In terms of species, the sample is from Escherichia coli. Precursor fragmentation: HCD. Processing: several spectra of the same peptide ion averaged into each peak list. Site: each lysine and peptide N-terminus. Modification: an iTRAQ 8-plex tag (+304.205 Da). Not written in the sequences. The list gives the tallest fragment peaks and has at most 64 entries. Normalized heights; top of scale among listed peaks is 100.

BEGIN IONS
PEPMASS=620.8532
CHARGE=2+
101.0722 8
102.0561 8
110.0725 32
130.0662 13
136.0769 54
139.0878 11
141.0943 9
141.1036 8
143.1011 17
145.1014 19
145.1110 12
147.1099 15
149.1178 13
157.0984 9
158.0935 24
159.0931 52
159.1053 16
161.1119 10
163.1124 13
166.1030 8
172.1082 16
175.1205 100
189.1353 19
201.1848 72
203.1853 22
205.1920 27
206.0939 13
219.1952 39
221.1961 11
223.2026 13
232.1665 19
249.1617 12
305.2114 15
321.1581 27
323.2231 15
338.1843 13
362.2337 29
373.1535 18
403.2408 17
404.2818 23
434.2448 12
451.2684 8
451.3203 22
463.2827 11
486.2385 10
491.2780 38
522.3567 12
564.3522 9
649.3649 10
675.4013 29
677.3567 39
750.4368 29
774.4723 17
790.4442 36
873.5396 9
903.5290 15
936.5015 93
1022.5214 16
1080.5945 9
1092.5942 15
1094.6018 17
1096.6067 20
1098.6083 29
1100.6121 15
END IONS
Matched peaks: y1 +R = 175.1205 | y2 +Y = 338.1843 | y3 +L = 451.2684 | y4 +L = 564.3522 | y5 +W = 750.4368 | b1 +G = 362.2337 | b2 +E = 491.2780 | b3 +W = 677.3567 | b4 +L = 790.4442 | b5 +L = 903.5290 | y1-NH3 = 158.0935 | y2-NH3 = 321.1581 | y3-NH3 = 434.2448 | a2 = 463.2827 | a3 = 649.3649 | immonium E = 102.0561 | immonium Y = 136.0769 | immonium W = 159.0931 | whole tag = 305.2114
Top hit: GEWLLYR
Confidence in the match: confident, 99%
Taxon: Escherichia coli